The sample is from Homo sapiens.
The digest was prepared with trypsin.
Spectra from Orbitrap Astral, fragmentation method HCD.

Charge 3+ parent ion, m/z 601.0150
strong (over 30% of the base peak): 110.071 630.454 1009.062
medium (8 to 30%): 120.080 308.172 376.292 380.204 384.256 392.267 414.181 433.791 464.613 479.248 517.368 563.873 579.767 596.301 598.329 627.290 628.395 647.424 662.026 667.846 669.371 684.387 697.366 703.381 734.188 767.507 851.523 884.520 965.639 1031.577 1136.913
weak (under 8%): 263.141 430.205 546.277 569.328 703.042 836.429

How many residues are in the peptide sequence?
Its length is 13 residues.

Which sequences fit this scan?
{"[TMTpro]-VLLHVLFEHAVGY": 0.95}

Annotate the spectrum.
imm(H) (110.071), imm(F) (120.080), int HAV (308.172), a1 (376.292), b4++ (384.256), int FEH (414.181), b5++ (433.791), b2 (517.368), y5 (546.277), b7++ (563.873), b8++ (628.395), b3 (630.454), b4 (767.507)